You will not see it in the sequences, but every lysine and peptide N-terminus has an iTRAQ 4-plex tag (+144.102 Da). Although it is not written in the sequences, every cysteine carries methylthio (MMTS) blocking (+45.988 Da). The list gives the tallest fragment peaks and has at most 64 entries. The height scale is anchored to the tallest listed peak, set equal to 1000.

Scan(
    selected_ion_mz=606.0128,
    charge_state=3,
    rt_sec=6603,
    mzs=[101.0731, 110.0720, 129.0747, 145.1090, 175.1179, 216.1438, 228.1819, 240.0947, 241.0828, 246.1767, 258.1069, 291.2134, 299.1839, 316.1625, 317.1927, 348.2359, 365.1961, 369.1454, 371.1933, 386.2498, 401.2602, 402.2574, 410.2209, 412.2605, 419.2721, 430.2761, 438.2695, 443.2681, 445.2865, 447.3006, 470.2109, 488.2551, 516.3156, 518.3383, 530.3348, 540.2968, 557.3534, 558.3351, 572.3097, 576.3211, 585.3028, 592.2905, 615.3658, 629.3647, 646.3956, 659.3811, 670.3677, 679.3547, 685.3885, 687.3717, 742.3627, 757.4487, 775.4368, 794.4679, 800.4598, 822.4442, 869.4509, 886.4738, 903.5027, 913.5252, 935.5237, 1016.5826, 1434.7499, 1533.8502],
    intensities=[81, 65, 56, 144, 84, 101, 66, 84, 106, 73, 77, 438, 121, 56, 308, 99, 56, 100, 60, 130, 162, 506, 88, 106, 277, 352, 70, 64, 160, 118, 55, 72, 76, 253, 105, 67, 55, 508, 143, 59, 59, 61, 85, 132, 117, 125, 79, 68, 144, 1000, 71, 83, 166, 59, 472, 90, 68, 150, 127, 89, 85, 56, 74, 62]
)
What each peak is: 291.21 is y1+ +K, 419.27 is y2+ +Q, 518.34 is y3+ +V, 646.40 is y4+ +Q, 775.44 is y5+ +E, 903.50 is y6+ +Q, 1016.58 is y7+ +I, 216.14 is b1+ +A, 317.19 is b2+ +T, 430.28 is b3+ +I, 558.34 is b4+ +Q, 687.37 is b5+ +E, 800.46 is b6+ +L, 401.26 is y2-H2O+, 629.36 is y4-NH3+, 886.47 is y6-NH3+, 299.18 is b2-H2O+, 412.26 is b3-H2O+, 659.38 is a5+, 240.09 is int QE-H2O, 258.11 is int QE, 371.19 is int IQE, 145.11 is whole tag
ID: ATIQELIQEQVQK (secure)
PTMs: only the fixed ones; Theoretical neutral mass: 1815.0345 Da; Precursor mass error: -9.9 ppm; Neutral mass: 1815.017 Da; Stretches of unproven order: none

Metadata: The origin of the sample is Acidithiobacillus ferrooxidans ATCC 53993. Sample conditions: strain: ATCC 53993; material: cells; itraq mix: control (114), adapted to 100 mM CdSO4 (115), 60 min shock in 75 mM CdSO4 (116). Proteins were proteolysed with trypsin. Data were collected on TripleTOF 5600.